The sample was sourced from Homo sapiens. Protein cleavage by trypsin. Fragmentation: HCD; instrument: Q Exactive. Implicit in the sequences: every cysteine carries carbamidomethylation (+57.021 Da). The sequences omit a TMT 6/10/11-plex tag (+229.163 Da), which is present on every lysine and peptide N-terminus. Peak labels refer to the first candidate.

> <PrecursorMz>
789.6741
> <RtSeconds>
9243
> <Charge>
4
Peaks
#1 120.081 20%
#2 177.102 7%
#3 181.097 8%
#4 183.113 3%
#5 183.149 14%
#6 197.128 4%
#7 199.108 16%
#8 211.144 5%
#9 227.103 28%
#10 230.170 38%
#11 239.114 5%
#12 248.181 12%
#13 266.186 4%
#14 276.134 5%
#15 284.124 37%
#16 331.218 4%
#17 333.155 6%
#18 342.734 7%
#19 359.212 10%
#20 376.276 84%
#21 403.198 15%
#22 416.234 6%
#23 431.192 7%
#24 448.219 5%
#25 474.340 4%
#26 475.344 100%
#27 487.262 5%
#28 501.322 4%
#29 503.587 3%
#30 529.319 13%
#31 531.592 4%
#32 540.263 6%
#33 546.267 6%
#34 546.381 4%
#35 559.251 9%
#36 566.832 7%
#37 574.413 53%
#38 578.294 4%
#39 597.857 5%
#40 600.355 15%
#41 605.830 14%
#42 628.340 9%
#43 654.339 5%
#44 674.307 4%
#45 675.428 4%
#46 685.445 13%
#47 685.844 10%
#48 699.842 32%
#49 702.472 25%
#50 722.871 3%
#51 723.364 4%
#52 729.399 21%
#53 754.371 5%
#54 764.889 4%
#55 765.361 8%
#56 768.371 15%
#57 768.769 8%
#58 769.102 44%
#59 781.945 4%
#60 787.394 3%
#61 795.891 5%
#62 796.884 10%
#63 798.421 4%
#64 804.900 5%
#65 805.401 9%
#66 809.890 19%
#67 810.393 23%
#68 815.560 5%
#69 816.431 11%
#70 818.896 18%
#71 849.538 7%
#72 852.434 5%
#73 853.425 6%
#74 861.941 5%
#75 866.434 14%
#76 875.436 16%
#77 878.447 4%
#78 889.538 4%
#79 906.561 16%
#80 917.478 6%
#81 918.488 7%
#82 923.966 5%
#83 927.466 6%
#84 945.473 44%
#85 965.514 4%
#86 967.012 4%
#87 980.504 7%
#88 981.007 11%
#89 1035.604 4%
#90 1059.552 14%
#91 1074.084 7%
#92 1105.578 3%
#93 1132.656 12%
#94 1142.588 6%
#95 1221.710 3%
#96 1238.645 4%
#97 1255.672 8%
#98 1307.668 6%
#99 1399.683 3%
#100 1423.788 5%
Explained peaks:
* 120.081 = imm(F)
* 183.149 = internal LP-CO
* 199.108 = internal EP-CO
* 211.144 = internal LP
* 227.103 = internal EP
* 230.170 = whole tag
* 239.114 = internal HT
* 276.134 = internal FQ
* 284.124 = internal PEG
* 331.218 = a1
* 333.155 = internal GFQ
* 359.212 = b1
* 376.276 = y1
* 416.234 = b2
* 431.192 = internal PEGF
* 475.344 = y2
* 501.322 = a3
* 529.319 = b3
* 559.251 = internal PEGFQ
* 566.832 = y8++
* 574.413 = y3
* 600.355 = b4
* 685.445 = y4-NH3
* 702.472 = y4
* 729.399 = b5
* 798.421 = b6-H2O
* 816.431 = b6
* 849.538 = y5
* 889.538 = y6-NH3
* 906.561 = y6
* 917.478 = a7
* 927.466 = b7-H2O
* 945.473 = b7
* 1035.604 = y7
* 1132.656 = y8
* 1238.645 = b10-CH4SO
Rank 1: EGLAESEPM[+15.9949]ICHTLPLPEGFQVVK
Estimated confidence: 0.90
Modified residues: oxidation on M9
Elemental formula: C135[13C]8H229N31[15N]2O42S2
Intensity explained: 56%
Cleavages seen: 15 of 23
Protein match: Transcriptional repressor CTCF (CTCF, P49711)
Location: 145-168
Taxon: Homo sapiens
Measured neutral mass: 3154.667 Da
Probably co-isolated: EYQDLLNVK, 2+, precursor 790.46. Ions: b4 765.361, y5 815.560, b5 878.447, b7 1105.578, y8 1221.710